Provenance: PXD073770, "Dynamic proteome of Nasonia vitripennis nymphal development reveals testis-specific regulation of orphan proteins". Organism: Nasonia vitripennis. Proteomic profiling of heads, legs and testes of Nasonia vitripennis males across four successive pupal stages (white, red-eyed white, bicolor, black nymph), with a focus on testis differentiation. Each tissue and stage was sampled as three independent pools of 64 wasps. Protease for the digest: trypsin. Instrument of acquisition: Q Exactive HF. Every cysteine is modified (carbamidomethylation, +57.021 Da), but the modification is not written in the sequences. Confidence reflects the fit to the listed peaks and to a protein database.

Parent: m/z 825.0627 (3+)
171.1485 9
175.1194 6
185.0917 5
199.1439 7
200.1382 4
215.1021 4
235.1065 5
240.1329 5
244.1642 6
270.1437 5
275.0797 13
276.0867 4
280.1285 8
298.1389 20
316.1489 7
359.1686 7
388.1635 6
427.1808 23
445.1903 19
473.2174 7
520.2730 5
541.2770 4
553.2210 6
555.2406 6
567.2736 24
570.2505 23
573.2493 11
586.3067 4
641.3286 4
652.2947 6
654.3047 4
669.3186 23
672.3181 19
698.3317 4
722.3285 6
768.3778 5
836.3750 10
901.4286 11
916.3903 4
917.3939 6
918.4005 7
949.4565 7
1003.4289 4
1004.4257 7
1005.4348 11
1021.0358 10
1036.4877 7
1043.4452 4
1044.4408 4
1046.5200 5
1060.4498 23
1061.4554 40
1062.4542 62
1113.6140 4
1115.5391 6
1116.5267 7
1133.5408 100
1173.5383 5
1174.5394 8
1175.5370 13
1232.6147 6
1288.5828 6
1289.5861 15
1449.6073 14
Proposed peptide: (+42.01)-ATTEQVPAASNEVPSLNSDNATSK (0.99)
Modifications: acetylation on the N-terminus
Theoretical neutral mass: 2472.1616 Da
Precursor mass error: +1.9 ppm
Matched intensity: 45%
Bonds covered: 12 of 23
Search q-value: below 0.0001
From protein: type I protein arginine methyltransferase (A0A7M7M1N1)
Position in protein: 2-25
Taxon: Nasonia vitripennis
Order not shown by the fragments: A1-T2, P7-E12, S18-D19, N20-K24
Ions assigned: {"185.0917": "PS internal", "215.1021": "b2", "240.1329": "PAA internal", "298.1389": "b3-18", "316.1489": "b3", "427.1808": "b4-18", "445.1903": "b4", "520.2730": "y5", "555.2406": "b5-18", "567.2736": "y11^2", "570.2505": "PAASNE internal", "573.2493": "b5", "654.3047": "b6-18", "672.3181": "b6", "722.3285": "y7", "836.3750": "y8", "901.4286": "y18^2", "949.4565": "y9", "1036.4877": "y10", "1115.5391": "y11-18", "1133.5408": "y11", "1232.6147": "y12"}